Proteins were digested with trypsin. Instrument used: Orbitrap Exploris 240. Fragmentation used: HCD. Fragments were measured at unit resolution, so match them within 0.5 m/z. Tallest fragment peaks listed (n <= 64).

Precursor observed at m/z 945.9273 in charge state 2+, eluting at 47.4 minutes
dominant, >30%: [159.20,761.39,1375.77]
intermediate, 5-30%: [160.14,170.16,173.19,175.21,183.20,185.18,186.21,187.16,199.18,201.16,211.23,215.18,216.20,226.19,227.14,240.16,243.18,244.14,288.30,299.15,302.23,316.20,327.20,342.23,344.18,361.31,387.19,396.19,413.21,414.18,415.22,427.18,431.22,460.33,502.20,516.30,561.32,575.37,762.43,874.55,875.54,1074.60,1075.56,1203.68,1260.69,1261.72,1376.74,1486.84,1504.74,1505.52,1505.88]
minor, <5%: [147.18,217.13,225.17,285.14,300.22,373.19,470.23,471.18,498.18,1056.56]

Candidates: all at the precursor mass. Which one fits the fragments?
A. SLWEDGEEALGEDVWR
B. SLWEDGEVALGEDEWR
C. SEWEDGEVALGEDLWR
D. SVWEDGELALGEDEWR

A
Matched b and y fragment ions: 14 for A, 10 for B, 3 for C and 5 for D.

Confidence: confident
Peak labels: 159.20 (imm. W) | 173.19 (a2) | 175.21 (y1) | 183.20 (b2-H2O) | 201.16 (b2) | 344.18 (y2-NH3) | 361.31 (y2) | 387.19 (b3) | 460.33 (y3) | 498.18 (b4-H2O) | 516.30 (b4) | 575.37 (y4) | 761.39 (y6) | 762.43 (y6 13C) | 874.55 (y7) | 875.54 (y7 13C) | 1056.56 (y9-H2O) | 1074.60 (y9) | 1075.56 (y9 13C) | 1203.68 (y10) | 1260.69 (y11) | 1261.72 (y11 13C) | 1375.77 (y12) | 1376.74 (y12 13C) | 1486.84 (y13-H2O) | 1504.74 (y13)